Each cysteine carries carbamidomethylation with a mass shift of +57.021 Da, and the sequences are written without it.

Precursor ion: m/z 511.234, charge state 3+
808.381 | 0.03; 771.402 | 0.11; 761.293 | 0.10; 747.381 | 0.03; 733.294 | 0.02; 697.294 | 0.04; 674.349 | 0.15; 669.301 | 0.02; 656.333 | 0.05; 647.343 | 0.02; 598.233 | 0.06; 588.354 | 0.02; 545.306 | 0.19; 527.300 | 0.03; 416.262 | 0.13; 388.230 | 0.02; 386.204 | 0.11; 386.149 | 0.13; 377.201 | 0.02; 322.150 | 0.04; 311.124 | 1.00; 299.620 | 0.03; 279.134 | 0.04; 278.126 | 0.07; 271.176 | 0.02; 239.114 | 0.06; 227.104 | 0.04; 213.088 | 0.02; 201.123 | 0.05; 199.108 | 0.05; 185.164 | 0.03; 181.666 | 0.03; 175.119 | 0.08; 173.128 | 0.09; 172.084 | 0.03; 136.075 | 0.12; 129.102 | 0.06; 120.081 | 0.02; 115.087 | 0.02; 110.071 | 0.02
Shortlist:
1. THM(+15.99)PDYPEEGALR (99%)
Modifications: oxidation on M3
Theoretical neutral mass: 1530.6773 Da
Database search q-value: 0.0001
Protein: Putative thiosulfate sulfurtransferase SseA (sseA, P9WHF7)
Position in protein: 188-200
Residues the ladder does not order: T1-H2, P4-D5, G10-L12
Interpreted peaks: y1 +R (175.12), y4 +GAL (416.26), y5 +E (545.31), y6 +E (674.35), y7 +P (771.40), y7++ (386.20), b2 +TH (239.11), b3 +M(+15.99) (386.15), b5 +PD (598.23), b5++ (299.62), b6 +Y (761.29), y2-NH3 (271.18), y5-H2O (527.30), y6-H2O (656.33), y7-H2O++ (377.20), b3-CH4SO (322.15), b6-CH4SO (697.29), a6 (733.29), internal-PE-CO (199.11), internal-PD (213.09), internal-PE (227.10), imm H (110.07), imm Y (136.08)

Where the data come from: The sample was sourced from Mycobacterium tuberculosis H37Rv. Enzymatic digestion was performed using trypsin. Acquired on Orbitrap Eclipse.